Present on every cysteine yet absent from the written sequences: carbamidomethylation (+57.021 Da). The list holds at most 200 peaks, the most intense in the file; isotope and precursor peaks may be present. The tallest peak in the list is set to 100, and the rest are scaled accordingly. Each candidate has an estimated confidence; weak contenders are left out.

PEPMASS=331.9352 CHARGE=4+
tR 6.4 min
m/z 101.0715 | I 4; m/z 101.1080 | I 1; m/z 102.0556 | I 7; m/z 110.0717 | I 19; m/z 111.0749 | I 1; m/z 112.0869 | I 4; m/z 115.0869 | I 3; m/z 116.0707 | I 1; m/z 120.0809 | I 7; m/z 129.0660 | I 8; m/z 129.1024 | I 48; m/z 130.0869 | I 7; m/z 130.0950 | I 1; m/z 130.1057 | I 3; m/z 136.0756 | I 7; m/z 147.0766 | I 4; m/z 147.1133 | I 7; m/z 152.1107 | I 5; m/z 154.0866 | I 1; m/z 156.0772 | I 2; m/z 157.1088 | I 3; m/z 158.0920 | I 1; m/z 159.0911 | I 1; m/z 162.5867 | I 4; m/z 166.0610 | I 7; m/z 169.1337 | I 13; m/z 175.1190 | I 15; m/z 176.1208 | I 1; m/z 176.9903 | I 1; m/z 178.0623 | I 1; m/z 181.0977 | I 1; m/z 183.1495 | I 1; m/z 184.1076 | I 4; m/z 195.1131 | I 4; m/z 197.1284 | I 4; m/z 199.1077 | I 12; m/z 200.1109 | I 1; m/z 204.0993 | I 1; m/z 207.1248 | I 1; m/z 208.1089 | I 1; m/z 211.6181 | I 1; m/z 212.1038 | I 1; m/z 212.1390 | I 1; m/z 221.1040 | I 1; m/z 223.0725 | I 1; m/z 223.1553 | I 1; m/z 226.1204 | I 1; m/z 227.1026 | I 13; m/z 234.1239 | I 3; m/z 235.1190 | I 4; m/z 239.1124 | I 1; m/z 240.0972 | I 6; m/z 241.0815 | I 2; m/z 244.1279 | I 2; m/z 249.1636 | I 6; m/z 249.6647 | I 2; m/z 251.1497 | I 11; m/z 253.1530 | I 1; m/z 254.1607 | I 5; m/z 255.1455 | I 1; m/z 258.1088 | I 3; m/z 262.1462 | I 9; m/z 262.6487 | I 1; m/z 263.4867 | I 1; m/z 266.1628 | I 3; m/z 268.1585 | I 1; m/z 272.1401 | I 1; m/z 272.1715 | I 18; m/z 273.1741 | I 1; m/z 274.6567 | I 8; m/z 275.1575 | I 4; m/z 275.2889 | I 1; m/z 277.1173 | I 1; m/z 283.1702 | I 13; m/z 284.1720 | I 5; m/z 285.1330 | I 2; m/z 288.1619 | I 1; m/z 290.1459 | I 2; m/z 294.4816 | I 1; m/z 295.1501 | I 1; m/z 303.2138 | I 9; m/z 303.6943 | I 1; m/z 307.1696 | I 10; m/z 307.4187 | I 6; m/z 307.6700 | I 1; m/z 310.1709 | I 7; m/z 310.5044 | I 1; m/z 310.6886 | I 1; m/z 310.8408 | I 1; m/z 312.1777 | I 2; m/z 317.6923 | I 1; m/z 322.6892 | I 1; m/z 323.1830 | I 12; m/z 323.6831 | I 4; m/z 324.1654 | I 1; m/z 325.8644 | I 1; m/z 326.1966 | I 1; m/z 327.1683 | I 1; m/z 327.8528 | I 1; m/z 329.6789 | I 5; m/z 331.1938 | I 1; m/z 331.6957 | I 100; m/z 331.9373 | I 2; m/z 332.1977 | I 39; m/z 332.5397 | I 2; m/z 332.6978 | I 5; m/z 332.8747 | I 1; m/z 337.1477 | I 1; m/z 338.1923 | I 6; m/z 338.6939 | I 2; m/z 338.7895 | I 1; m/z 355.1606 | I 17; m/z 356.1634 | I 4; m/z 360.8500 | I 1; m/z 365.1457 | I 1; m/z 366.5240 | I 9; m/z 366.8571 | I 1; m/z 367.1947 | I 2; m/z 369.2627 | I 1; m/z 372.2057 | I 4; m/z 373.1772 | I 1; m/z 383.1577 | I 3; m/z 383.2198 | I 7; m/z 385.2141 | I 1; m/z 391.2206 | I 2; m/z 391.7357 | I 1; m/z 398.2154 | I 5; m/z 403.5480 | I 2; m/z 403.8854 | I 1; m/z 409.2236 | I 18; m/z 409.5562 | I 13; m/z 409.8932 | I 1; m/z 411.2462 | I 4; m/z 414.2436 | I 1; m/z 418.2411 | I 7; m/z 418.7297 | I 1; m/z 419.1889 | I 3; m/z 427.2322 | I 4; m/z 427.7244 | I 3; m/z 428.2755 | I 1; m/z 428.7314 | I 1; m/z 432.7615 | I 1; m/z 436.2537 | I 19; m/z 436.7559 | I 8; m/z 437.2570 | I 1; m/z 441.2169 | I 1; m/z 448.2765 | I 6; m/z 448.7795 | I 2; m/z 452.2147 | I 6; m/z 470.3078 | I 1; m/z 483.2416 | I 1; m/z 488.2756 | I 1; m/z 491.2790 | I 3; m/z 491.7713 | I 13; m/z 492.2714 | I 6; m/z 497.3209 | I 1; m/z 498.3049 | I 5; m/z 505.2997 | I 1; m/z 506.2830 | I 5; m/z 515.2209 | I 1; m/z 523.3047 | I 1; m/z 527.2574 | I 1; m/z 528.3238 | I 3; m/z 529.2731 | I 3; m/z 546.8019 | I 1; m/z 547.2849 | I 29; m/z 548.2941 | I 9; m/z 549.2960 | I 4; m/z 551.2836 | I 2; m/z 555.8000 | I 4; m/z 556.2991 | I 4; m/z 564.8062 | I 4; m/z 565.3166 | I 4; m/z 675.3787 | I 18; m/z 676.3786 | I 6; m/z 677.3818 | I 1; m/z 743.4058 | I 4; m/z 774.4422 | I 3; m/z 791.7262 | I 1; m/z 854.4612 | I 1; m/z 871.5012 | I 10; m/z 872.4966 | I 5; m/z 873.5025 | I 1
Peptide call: VPEQPVKEDRK
ID confidence: 0.99
Also possible: -
Modified residues: none
Theoretical neutral mass: 1323.7147 Da
Precursor error: -2.2 ppm
Explained intensity: 39%
Cleavages seen: 9 of 10
Residues the ladder does not order: E3-Q4
Annotated peaks: y1 = 147.1133, y2 = 303.2138, y2++ = 152.1107, y3 = 418.2411, y4 = 547.2849, y5 = 675.3787, y5++ = 338.1923, y6 = 774.4422, y7 = 871.5012, y7++ = 436.2537, y9++ = 564.8062, y10+++ = 409.2236, y10++++ = 307.1696, b2 = 197.1284, b5 = 551.2836, y1-H2O = 129.1024, y1-NH3 = 130.0869, y4-H2O = 529.2731, y5-NH3++ = 329.6789, y8-H2O++ = 491.2790, y8-NH3++ = 491.7713, y9-H2O++ = 555.8000, a2 = 169.1337, prec++++ = 331.9373, PEQ internal = 355.1606, PEQP internal = 452.2147, imm(Q) = 101.0715, imm(K) = 101.1080, imm(E) = 102.0556, imm(R-NH3) = 112.0869, y1-H2O M+1 = 130.1057, y10++++ M+1 = 307.4187, y10++++ M+2 = 307.6700, y5++ M+1 = 338.6939, PEQ internal M+1 = 356.1634, y10+++ M+1 = 409.5562, y10+++ M+2 = 409.8932, y7++ M+1 = 436.7559, y7++ M+2 = 437.2570, y8-NH3++ M+1 = 492.2714, y9-H2O++ M+1 = 556.2991, y5 M+1 = 676.3786, y5 M+2 = 677.3818, y7 M+1 = 872.4966, y7 M+2 = 873.5025

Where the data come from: Species sampled: Homo sapiens. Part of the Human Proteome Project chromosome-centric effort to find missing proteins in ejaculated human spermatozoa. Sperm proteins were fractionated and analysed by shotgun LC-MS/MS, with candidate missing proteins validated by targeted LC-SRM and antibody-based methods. Sample details: material: ejaculated spermatozoa. The sample was digested using trypsin. Note that fragmentation was by HCD.